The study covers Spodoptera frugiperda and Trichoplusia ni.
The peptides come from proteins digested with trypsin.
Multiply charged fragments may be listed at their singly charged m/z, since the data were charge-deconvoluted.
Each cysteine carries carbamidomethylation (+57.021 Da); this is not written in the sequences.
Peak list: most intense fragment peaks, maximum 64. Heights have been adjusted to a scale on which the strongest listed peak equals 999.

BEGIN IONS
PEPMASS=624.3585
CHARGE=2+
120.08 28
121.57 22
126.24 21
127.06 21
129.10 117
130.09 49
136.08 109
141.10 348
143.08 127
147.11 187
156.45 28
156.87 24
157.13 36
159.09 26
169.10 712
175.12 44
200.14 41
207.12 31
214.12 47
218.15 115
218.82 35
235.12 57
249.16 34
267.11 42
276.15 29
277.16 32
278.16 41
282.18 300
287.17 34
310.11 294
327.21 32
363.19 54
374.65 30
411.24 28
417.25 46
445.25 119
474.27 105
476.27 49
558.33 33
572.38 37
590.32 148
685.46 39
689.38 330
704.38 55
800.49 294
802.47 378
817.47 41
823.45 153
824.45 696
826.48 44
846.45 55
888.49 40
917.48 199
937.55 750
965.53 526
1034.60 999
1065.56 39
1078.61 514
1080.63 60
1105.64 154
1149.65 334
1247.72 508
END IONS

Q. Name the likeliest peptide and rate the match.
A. AAAPHDLLGALAK (99%)

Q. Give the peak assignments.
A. 147.11 y_1, 218.15 y_2, 572.38 y_6, 685.46 y_7, 800.49 y_8, 937.55 y_9, 1034.60 y_10, 1105.64 y_11, 143.08 b_2, 214.12 b_3, 846.45 b_9, 917.48 b_10, 129.10 y_1-H2O, 130.09 y_1-NH3, 200.14 y_2-H2O, 1247.72 prec
Probably mixed in: PALYLVNLSEK (2+), giving 169.10 b_2, 276.15 y_2, 282.18 b_3, 363.19 y_3, 445.25 b_4, 476.27 y_4, 558.33 b_5, 689.38 y_6, 802.47 y_7, 965.53 y_8, 1078.61 y_9, 1149.65 y_10